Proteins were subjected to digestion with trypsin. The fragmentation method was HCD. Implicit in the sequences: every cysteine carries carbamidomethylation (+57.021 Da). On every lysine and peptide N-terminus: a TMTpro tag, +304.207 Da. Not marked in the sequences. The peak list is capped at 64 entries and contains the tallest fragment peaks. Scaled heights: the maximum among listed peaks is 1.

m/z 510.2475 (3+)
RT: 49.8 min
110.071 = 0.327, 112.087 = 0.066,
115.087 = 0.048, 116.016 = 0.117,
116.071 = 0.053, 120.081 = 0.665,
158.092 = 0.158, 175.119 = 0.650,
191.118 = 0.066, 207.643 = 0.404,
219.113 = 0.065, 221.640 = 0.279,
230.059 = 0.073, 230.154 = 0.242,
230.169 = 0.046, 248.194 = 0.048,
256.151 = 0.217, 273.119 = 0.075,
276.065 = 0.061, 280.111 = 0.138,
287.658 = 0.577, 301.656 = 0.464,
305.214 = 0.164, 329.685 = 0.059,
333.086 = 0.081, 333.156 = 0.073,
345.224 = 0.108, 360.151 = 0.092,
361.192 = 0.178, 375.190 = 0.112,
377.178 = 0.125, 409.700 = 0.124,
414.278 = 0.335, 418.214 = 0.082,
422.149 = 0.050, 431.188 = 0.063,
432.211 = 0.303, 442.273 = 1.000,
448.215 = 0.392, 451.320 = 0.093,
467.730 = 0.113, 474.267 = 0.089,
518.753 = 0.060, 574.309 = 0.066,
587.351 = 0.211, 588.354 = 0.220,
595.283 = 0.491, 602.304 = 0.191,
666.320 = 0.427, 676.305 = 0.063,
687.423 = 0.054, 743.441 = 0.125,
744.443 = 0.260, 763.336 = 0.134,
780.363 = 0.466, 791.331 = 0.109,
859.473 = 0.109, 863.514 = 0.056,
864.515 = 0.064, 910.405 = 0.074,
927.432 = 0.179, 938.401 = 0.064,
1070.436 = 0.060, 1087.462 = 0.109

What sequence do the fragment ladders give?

The precursor at m/z 510.2475 with charge 3+ has a neutral mass of 1527.721 Da.

y ions in order from the C-terminus, measured from water plus a proton (19.018):
y1 175.119: +156.101 = R
y3 377.178: +202.059 = a gap that fits A + M, or D + S (order open)
y4 448.215: +71.037 = A
y5 595.283: +147.068 = F
y6 666.320: +71.037 = A
y7 780.363: +114.043 = N
y8 927.432: +147.069 = F
y9 1087.462: +160.030 = C(+57.02)
Intact peptide (MH+) less the final y ion: 441.27 = H with the terminal +304.21

b series from the N-terminal end, starting value H+ (1.007):
b1 442.273: +441.266 = H with the terminal +304.21
b2 602.304: +160.031 = C(+57.02)

Together the steps give HCFNAFA(202.059 Da)R, with each open stretch written as its mass.

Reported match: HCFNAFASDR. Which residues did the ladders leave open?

202.059: SD, 202.059 by calculation
Whole peptide: calculated 1527.721 Da, measured 1527.721.

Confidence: 99%
Assigned peaks:
ion	m/z
Imm-H	110.071
Imm-R-NH3	112.087
Imm-F	120.081
y1-NH3	158.092
y1	175.119
int AF-CO	191.118
int AF	219.113
b1++	221.640
y2-NH3	273.119
b2++	301.656
intact tag	305.214
int FNA	333.156
y3-NH3	360.151
b3++	375.190
y3	377.178
a1	414.278
int CFN	422.149
y4-NH3	431.188
b4++	432.211
b1	442.273
y4	448.215
b5++	467.730
a2	574.309
y5	595.283
b2	602.304
y6	666.320
y7-NH3	763.336
y7	780.363
y8-NH3	910.405
y8	927.432
y9-NH3	1070.436
y9	1087.462